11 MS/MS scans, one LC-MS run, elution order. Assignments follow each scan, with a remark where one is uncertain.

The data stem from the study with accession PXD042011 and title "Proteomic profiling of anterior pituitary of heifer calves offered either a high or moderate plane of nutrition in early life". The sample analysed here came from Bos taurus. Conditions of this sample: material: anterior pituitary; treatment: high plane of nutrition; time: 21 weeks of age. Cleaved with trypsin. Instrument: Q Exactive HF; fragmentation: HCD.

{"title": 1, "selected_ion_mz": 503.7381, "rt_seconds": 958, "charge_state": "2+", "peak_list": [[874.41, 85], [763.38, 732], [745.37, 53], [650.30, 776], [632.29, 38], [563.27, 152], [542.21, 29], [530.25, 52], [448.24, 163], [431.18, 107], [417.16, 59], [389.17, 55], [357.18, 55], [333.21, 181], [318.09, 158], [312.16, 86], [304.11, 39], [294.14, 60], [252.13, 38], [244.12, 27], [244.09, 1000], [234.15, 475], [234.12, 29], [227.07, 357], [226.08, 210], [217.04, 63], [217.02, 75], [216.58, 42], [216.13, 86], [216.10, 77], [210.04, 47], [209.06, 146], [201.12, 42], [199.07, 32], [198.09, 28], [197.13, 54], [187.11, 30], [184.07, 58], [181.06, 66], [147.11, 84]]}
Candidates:
1. DQLSDDVSK | 99%
Mass error: +0.2 ppm | Bond coverage: 7 of 8 | Precursor neutral mass: 1005.462 Da
Ion assignments: 147.11 = y1, 187.11 = internal VS, 201.12 = internal LS, 216.10 = a2, 216.13 = y2-H2O, 226.08 = b2-H2O, 227.07 = b2-NH3, 234.15 = y2, 244.09 = b2, 318.09 = internal SDD, 333.21 = y3, 357.18 = b3, 417.16 = internal SDDV, 431.18 = internal LSDD, 448.24 = y4, 542.21 = b5-NH3, 563.27 = y5, 632.29 = y6-H2O, 650.30 = y6, 745.37 = y7-H2O, 763.38 = y7, 874.41 = y8-NH3

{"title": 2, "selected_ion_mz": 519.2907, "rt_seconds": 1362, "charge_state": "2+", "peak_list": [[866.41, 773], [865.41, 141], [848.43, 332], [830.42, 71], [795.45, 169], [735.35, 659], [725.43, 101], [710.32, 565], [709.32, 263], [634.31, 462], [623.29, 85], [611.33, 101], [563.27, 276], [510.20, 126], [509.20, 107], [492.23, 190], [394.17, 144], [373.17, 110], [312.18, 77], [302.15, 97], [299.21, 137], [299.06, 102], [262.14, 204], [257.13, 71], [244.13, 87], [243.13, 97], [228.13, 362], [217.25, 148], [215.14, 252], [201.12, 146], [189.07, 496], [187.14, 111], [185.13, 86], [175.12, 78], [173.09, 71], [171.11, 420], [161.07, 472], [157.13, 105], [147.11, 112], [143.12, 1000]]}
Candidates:
1. LEAIEHGLR | 90%
Mass error: +0.3 ppm | Bond coverage: 3 of 8 | Precursor neutral mass: 1036.567 Da
Ion assignments: 175.12 = y1, 215.14 = a2, 243.13 = b2, 611.33 = y5, 795.45 = y7
Looks chimeric with: AVGVSIDC(+57.02)SK [z=2] - 147.11 = y1, 171.11 = b2, 228.13 = b3, 394.17 = y3, 509.20 = y4, 709.32 = y6, 865.41 = y8

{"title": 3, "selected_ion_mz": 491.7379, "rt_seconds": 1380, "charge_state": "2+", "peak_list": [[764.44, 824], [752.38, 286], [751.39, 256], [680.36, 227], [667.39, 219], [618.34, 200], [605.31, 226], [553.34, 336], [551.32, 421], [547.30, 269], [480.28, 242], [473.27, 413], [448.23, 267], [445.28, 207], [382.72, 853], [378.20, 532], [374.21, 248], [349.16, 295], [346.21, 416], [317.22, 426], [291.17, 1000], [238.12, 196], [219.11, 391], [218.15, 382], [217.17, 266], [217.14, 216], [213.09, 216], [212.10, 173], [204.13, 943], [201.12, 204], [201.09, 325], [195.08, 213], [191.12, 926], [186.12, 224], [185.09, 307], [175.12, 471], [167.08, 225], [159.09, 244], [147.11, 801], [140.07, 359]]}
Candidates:
1. ETFC(+57.02)VGAAK | 99%
Mass error: +2.3 ppm | Bond coverage: 6 of 8 | Precursor neutral mass: 981.461 Da
Ion assignments: 147.11 = y1, 201.12 = y2-NH3, 213.09 = b2-H2O, 218.15 = y2, 346.21 = y4, 445.28 = y5, 605.31 = y6, 752.38 = y7
Looks chimeric with: ETAEAYLGK [z=2] - 204.13 = y2, 317.22 = y3, 480.28 = y4, 551.32 = y5, 751.39 = y7

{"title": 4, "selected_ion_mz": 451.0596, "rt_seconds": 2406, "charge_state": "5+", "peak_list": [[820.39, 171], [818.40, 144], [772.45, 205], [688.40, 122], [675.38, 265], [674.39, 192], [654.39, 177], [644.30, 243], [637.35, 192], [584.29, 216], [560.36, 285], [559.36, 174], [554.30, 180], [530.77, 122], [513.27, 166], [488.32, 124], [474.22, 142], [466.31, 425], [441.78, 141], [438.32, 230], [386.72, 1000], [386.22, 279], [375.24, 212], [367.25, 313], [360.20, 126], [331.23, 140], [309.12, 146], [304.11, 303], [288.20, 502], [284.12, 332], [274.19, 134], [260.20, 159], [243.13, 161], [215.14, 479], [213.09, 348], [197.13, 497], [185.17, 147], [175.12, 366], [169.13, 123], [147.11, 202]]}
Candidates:
1. RPLVIEEVTPRPVQPHEVR | 90%
Mass error: +0.9 ppm | Bond coverage: 5 of 18 | Precursor neutral mass: 2250.262 Da
Ion assignments: 175.12 = y1, 274.19 = y2, 367.25 = b3, 438.32 = a4, 466.31 = b4, 637.35 = y5
Looks chimeric with: TKPADMVIEAYSHGQR [z=4] - 360.20 = y3, 513.27 = b5, 584.29 = y5, 818.40 = y7

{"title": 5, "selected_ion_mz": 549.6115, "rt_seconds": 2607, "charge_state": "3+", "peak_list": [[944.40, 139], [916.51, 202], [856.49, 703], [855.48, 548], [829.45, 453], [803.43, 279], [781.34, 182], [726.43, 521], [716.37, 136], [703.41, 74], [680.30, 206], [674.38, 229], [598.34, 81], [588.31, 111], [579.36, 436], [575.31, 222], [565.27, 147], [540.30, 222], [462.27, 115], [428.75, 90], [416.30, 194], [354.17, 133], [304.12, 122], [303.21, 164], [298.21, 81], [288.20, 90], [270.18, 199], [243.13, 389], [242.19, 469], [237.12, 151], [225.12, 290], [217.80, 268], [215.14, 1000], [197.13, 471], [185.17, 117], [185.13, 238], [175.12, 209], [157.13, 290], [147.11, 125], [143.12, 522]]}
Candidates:
1. KAVYLQYTDENFR | 90%
Mass error: +1.6 ppm | Bond coverage: 6 of 12 | Precursor neutral mass: 1645.813 Da
Ion assignments: 175.12 = y1, 462.27 = b4, 565.27 = y4, 680.30 = y5, 703.41 = b6, 781.34 = y6, 944.40 = y7

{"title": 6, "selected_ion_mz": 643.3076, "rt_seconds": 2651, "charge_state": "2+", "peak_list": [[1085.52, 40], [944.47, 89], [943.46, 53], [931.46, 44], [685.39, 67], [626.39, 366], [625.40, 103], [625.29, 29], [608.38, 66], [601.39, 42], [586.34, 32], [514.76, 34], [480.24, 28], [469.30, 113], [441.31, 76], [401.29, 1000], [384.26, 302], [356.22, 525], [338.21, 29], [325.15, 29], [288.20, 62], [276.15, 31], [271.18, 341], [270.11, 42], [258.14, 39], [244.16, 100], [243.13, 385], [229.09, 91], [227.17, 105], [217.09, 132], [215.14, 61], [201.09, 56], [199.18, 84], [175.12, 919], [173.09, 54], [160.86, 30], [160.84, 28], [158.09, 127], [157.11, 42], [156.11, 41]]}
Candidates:
1. AEGPDMDVNLPK | 90%
Mass error: -1.1 ppm | Bond coverage: 5 of 11 | Precursor neutral mass: 1284.601 Da
Ion assignments: 173.09 = a2, 201.09 = b2, 244.16 = y2, 514.76 = y9^2, 685.39 = y6, 931.46 = y8, 1085.52 = y10

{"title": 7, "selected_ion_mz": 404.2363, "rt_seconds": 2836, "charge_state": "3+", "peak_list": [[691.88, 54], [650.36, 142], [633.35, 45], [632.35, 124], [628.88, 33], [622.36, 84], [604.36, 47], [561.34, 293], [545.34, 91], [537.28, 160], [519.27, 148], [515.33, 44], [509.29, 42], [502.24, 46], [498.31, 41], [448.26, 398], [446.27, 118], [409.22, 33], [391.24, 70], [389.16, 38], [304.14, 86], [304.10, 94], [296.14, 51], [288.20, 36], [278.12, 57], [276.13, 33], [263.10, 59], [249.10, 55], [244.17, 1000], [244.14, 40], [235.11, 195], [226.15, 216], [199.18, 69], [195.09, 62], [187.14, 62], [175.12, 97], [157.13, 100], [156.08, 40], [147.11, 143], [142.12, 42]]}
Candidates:
1. LQHGTILGFPK | 99%
Mass error: +0.1 ppm | Bond coverage: 6 of 10 | Precursor neutral mass: 1209.687 Da
Ion assignments: 147.11 = y1, 195.09 = internal HG, 226.15 = y2-H2O, 244.17 = y2, 278.12 = internal HGT-H2O, 296.14 = internal HGT, 391.24 = y3, 409.22 = internal HGTI, 448.26 = y4, 509.29 = a5, 519.27 = b5-H2O, 537.28 = b5, 561.34 = y5, 632.35 = b6-H2O, 650.36 = b6

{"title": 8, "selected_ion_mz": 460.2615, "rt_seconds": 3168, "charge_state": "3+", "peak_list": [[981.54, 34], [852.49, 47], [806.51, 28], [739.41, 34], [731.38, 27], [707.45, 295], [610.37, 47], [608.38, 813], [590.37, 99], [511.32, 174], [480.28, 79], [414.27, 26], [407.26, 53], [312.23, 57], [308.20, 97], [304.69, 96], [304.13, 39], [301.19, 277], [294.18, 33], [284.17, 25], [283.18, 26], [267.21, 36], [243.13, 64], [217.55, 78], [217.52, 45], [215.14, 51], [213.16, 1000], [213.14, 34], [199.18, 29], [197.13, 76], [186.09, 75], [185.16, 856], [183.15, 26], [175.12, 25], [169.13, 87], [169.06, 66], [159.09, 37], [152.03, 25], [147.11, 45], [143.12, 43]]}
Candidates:
1. GQVLELEVNLHK | 90%
Mass error: +0.8 ppm | Bond coverage: 7 of 11 | Precursor neutral mass: 1377.763 Da
Ion assignments: 147.11 = y1, 169.06 = b2-NH3, 186.09 = b2, 284.17 = y2, 610.37 = y5, 739.41 = y6, 852.49 = y7, 981.54 = y8
Looks chimeric with: IVVPPLPGK [z=2] - 213.16 = b2, 301.19 = y3, 312.23 = b3, 414.27 = y4, 511.32 = y5, 608.38 = y6, 707.45 = y7, 806.51 = y8

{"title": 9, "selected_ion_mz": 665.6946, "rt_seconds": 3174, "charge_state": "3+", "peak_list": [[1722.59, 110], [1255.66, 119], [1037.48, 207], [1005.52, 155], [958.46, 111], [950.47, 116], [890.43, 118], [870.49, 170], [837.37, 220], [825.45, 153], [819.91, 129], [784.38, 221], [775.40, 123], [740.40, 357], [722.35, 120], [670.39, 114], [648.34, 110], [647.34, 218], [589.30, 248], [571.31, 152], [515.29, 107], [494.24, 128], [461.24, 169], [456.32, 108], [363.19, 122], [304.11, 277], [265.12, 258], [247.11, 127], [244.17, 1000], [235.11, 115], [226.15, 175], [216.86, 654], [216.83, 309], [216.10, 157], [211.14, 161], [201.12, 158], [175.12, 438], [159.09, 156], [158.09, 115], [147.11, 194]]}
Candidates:
1. RISASPQHLTAFEEAIPK | 90%
Mass error: +1.7 ppm | Bond coverage: 7 of 17 | Precursor neutral mass: 1994.062 Da
Ion assignments: 147.11 = y1, 226.15 = y2-H2O, 244.17 = y2, 515.29 = b5, 740.40 = b7, 775.40 = b14-H2O^2, 784.38 = b14^2, 819.91 = b15^2, 1005.52 = y9, 1255.66 = y11

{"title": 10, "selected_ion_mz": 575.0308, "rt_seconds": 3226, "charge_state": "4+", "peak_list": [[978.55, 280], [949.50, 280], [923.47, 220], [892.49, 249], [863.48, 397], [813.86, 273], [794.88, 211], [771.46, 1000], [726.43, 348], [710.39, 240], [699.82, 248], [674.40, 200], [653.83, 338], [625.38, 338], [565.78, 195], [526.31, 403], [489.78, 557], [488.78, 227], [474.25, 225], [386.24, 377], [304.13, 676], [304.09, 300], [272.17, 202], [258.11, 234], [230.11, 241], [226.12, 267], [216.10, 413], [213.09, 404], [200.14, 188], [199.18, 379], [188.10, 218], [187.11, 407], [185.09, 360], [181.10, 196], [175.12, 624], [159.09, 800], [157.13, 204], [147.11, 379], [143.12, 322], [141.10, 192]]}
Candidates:
1. NTTMEETAIWEQHTVTLHR | 90%
Mass error: +1.5 ppm | Bond coverage: 8 of 18 | Precursor neutral mass: 2296.094 Da
Ion assignments: 159.09 = immonium W, 175.12 = y1, 188.10 = a2, 216.10 = b2, 526.31 = y4, 625.38 = y5, 653.83 = y10^2, 710.39 = y11^2, 726.43 = y6, 863.48 = y7

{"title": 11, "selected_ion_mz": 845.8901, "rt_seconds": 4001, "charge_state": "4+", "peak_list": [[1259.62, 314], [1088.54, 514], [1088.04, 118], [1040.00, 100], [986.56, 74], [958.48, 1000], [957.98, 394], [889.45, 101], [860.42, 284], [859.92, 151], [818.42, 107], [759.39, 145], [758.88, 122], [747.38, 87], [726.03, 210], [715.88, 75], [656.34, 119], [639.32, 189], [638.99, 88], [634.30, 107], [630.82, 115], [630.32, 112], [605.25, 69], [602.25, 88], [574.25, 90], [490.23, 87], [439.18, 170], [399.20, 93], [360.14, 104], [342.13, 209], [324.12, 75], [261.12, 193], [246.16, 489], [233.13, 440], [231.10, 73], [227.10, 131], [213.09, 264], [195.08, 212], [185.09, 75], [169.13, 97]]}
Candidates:
1. AGDRESEWLEEQQGRPFC(+57.02)STQAALQAMER | 60%
Precursor neutral mass: 3379.531 Da
Ion assignments: 634.30 = y5, 747.38 = y6, 818.42 = y7, 889.45 = y8, 1040.00 = y18^2